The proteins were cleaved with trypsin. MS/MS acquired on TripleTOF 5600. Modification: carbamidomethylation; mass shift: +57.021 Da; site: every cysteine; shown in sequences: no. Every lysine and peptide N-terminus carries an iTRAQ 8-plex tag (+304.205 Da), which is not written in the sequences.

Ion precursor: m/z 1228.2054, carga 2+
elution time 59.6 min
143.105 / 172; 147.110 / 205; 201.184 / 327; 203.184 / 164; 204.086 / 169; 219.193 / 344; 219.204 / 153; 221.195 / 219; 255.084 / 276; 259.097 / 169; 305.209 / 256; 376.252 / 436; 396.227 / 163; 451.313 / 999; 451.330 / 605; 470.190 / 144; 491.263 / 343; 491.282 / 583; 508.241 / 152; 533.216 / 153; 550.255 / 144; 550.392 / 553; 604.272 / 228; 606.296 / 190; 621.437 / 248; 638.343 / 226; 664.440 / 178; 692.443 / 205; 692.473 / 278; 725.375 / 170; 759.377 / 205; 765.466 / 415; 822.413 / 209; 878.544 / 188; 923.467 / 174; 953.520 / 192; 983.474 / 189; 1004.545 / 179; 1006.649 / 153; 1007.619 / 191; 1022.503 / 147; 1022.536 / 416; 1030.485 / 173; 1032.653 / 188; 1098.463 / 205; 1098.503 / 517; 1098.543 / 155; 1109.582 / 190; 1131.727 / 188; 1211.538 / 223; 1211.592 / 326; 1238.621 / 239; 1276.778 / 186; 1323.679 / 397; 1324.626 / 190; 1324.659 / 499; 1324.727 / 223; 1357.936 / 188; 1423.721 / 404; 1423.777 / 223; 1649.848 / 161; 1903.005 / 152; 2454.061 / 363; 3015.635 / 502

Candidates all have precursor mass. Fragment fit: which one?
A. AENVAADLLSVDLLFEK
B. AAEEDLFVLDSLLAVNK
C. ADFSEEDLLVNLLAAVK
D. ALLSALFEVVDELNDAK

The answer is C.

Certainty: 99%
Ion assignments:
y1: 451.313
y2: 550.392
y4: 692.473
y7: 1032.653
y8: 1131.727
b1: 376.252
b2: 491.282
b3: 638.343
b4: 725.375
b6: 983.474
b7: 1098.503
b8: 1211.592
b9: 1324.659
b10: 1423.721